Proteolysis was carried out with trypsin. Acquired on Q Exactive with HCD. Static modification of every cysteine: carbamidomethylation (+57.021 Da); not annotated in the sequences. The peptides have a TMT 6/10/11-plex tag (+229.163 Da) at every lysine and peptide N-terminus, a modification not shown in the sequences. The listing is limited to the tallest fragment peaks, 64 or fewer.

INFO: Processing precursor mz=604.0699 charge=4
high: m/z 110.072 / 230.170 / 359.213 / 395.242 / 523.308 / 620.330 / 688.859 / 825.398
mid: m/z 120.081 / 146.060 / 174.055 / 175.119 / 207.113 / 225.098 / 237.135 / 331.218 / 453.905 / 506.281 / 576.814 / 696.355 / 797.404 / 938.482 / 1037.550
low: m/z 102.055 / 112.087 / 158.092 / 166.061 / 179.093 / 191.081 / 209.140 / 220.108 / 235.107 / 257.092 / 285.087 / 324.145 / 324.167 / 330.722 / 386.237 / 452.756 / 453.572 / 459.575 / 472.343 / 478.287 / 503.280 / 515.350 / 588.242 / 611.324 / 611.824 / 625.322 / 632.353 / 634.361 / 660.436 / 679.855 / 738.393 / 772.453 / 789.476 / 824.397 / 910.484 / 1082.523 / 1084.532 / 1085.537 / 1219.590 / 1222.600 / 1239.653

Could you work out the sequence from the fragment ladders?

Taking the precursor at m/z 604.0699 with its charge of 4+, we get a neutral mass of 2412.250 Da.

In the y series, reading runs from the C-terminus and begins at water plus a proton (19.018):
y1 175.119: +156.101 = R
y3 660.436: +485.317 = possibly K(+229.16) + Q (order not shown)
y4 789.476: +129.040 = E
y 1239.653: +450.177 = a stretch of undetermined residues
Step from the last y ion to MH+: 1173.60 = a stretch of undetermined residues

For the b series, read from the N-terminus and start from a proton (1.007):
b1 359.213: +358.206 = E with the terminal +229.16
b2 506.281: +147.068 = F
b3 696.355: +190.074 = W(+3.99)
b4 825.398: +129.043 = E
b5 938.482: +113.084 = L/I
b6 1037.550: +99.068 = V

Joining the ladders at b 1037.550 and y 1239.653: 137.06 = H

So far the sequence reads EFW(+3.99)ELVH<450.177>E<485.317>R, with masses in place of the unread parts. I and L are not distinguished.

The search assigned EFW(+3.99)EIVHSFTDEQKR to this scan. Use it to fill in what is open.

450.177 = SFTD (calculated 450.175)
485.317 = QK(+229.16) (calculated 485.316)
Peptide mass: 2412.248 Da (calculated).

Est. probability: 90%
Explained peaks:
m/z 175.119: y1
m/z 660.436: y3
m/z 330.722: y3++
m/z 789.476: y4
m/z 395.242: y4++
m/z 452.756: y5++
m/z 503.280: y6++
m/z 576.814: y7++
m/z 1239.653: y8
m/z 620.330: y8++
m/z 688.859: y9++
m/z 459.575: y9+++
m/z 738.393: y10++
m/z 359.213: b1
m/z 506.281: b2
m/z 696.355: b3
m/z 825.398: b4
m/z 938.482: b5
m/z 1037.550: b6
m/z 158.092: y1-NH3
m/z 515.350: y2-NH3
m/z 772.453: y4-NH3
m/z 386.237: y4-H2O++
m/z 611.324: y8-H2O++
m/z 679.855: y9-H2O++
m/z 331.218: a1
m/z 478.287: a2
m/z 797.404: a4
m/z 910.484: a5
m/z 207.113: internal SF-CO
m/z 209.140: internal VH-CO
m/z 225.098: internal HS
m/z 235.107: internal SF
m/z 237.135: internal VH
m/z 324.167: internal VHS
m/z 102.055: immonium E
m/z 110.072: immonium H
m/z 112.087: immonium R-NH3
m/z 120.081: immonium F
m/z 230.170: intact tag